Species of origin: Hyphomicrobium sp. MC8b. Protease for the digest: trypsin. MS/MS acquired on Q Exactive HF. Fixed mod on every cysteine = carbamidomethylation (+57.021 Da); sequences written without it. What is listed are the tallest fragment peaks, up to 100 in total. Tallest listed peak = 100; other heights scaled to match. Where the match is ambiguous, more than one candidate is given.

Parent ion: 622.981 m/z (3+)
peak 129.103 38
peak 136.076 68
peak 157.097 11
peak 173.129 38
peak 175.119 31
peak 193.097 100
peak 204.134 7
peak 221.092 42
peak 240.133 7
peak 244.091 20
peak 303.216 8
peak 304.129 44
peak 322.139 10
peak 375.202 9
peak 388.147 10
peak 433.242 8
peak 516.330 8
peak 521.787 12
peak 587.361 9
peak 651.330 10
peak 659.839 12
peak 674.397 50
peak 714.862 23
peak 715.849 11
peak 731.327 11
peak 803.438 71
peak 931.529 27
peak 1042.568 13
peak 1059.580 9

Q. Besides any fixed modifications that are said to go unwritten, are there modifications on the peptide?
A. No modifications to list.

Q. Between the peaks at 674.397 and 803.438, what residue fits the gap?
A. gap=129.041; residue=glutamate (E); residue mass=129.043

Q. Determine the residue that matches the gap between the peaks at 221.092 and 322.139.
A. The observed gap, 101.047, agrees with the residue mass of threonine (T), 101.048.

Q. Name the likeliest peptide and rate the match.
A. GYTVQGSDQKESANVKR (confidence 99%)

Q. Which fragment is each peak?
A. {"175.119": "y1", "303.216": "y2", "516.330": "y4", "587.361": "y5", "674.397": "y6", "803.438": "y7", "931.529": "y8", "1059.580": "y9", "659.839": "y12++", "221.092": "b2", "322.139": "b3", "1042.568": "y9-NH3", "521.787": "y9-NH3++", "651.330": "y12-NH3++", "714.862": "y13-H2O++", "304.129": "b3-H2O", "193.097": "a2", "244.091": "int DQ", "388.147": "int QGSD", "136.076": "Y immonium"}

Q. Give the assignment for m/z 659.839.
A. Identity of m/z 659.839: y12++ - the last 12 residues (GSDQKESANVKR), charge 2+.

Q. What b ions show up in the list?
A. b2 and b3.